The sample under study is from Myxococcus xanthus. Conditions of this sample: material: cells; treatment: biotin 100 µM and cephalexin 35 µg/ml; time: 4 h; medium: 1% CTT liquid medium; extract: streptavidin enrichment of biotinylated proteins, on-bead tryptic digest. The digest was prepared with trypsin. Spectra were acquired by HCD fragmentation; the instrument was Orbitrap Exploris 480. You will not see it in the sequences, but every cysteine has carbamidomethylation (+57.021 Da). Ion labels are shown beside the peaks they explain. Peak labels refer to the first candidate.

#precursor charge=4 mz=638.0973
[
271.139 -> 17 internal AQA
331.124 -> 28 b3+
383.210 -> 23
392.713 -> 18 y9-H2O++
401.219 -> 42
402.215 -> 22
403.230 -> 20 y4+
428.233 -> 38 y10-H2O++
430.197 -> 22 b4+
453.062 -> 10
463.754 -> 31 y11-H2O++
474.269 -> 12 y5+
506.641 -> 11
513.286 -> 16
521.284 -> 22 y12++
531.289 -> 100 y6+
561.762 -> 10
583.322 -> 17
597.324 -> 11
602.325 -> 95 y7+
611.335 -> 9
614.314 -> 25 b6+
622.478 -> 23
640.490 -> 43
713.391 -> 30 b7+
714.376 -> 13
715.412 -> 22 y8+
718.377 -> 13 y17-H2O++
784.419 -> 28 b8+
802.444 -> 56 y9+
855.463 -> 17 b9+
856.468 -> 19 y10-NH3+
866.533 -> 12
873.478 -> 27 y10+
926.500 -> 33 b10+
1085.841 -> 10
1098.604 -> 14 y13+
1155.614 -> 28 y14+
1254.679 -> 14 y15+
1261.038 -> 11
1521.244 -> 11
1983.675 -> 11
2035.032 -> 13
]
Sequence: SQDVLAVAAAVAQAVGGPAASLAGAAANK
Probability: 0.99
Modified residues: none
Elemental formula: C109H185N33O37
Mass error: -0.3 ppm
Share of listed intensity explained: 70%
Bonds covered: 18 of 28
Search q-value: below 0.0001
Observed mass: 2548.360 Da